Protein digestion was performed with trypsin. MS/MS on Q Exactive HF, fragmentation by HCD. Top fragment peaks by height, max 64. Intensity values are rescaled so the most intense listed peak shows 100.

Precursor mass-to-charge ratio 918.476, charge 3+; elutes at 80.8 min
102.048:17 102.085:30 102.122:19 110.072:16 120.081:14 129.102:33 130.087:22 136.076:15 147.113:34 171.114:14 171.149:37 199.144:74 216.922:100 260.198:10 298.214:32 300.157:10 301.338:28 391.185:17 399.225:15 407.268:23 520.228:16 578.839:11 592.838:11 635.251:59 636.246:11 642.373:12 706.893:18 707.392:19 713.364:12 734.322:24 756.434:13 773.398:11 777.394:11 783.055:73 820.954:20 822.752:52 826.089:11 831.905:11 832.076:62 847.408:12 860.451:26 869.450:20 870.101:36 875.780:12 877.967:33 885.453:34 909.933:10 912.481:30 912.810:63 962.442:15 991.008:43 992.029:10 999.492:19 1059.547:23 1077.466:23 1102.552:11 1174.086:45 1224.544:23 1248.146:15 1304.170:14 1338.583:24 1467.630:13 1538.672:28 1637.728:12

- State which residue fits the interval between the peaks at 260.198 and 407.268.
  The observed gap, 147.070, agrees with the residue mass of phenylalanine (F), 147.068.

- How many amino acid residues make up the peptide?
  23 residues.

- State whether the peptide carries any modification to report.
  No, nothing to report.

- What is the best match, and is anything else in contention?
  VRGRLYPWGVVEVENPEHNDFLK
Estimated probability: 99%
Other candidates: n/a

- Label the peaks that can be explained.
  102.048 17 ?
102.085 30 ?
102.122 19 ?
110.072 16 imm H
120.081 14 b2-NH3^2
129.102 33 y1-H2O
130.087 22 y1-NH3
136.076 15 imm Y
147.113 34 y1
171.114 14 ?
171.149 37 ?
199.144 74 ?
216.922 100 ?
260.198 10 y2
298.214 32 ?
300.157 10 ?
301.338 28 ?
391.185 17 ?
399.225 15 ?
407.268 23 y3
520.228 16 ?
578.839 11 ?
592.838 11 b10^2
635.251 59 ?
636.246 11 ?
642.373 12 b11^2
706.893 18 b12^2
707.392 19 b12^2 isotope
713.364 12 ?
734.322 24 ?
756.434 13 b13^2
773.398 11 y6
777.394 11 ?
783.055 73 ?
820.954 20 b14^2
822.752 52 ?
826.089 11 ?
831.905 11 ?
832.076 62 ?
847.408 12 ?
860.451 26 ?
869.450 20 b15-NH3^2
870.101 36 ?
875.780 12 ?
877.967 33 b15^2
885.453 34 y22^3
909.933 10 ?
912.481 30 p-H2O^3
912.810 63 p-NH3^3
962.442 15 ?
991.008 43 b17^2
992.029 10 ?
999.492 19 y8
1059.547 23 b18^2
1077.466 23 ?
1102.552 11 ?
1174.086 45 b20^2
1224.544 23 y10-H2O
1248.146 15 ?
1304.170 14 b22^2
1338.583 24 ?
1467.630 13 ?
1538.672 28 ?
1637.728 12 ?